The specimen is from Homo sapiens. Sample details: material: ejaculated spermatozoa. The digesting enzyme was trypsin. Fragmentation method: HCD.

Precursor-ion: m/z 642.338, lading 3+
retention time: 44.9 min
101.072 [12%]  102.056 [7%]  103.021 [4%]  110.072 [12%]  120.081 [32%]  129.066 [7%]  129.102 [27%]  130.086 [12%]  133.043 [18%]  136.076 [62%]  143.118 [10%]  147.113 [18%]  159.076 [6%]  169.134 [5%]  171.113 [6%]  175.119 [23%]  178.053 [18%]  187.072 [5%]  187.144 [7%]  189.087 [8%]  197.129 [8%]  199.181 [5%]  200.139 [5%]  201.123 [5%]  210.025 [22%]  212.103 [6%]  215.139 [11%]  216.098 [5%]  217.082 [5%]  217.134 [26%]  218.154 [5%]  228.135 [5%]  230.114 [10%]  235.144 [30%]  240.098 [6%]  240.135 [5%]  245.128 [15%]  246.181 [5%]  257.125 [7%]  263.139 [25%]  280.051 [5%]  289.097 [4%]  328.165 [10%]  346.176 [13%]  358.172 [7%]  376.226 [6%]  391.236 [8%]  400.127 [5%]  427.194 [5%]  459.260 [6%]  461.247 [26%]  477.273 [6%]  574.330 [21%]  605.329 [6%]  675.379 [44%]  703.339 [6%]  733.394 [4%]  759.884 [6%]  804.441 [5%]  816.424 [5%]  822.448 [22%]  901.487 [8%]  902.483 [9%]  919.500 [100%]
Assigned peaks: y1 = 175.12, y4 = 461.25, y5 = 574.33, y6 = 675.38, y7 = 822.45, y8 = 919.50, b2 = 263.14, b3 = 376.23, b4 = 477.27, b5 = 605.33, b6 = 733.39, y7-18 = 804.44, y8-18 = 901.49, b2-18 = 245.13, b4-18 = 459.26, a2 = 235.14, internal LT-28 = 187.14, internal LT-18 = 197.13, internal IS = 201.12, internal TQ-18 = 212.10, internal LT = 215.14, internal SQ = 216.10, internal TQ = 230.11, internal QQ = 257.13, internal QC[Carbamidomethyl] = 289.10, internal PFT-18 = 328.17, internal PFT = 346.18, internal TQQ = 358.17, imm(Q) = 101.07, imm(F) = 120.08, imm(C(cam)) = 133.04, imm(Y) = 136.08, y8-18 iso1 = 902.48
Match: VYLTQQC[Carbamidomethyl]IPFTISQAR, confident
Mods: carbamidomethylation on C7
Formula: C86H137N23O25S
Calculated mass: 1923.9877 Da
Share of listed intensity explained: 68%
Bonds covered: 11 of 15
Taxon: Homo sapiens
Precursor neutral mass: 1923.992 Da
Order not shown by the fragments: V1-Y2, C7-I8, S13-A15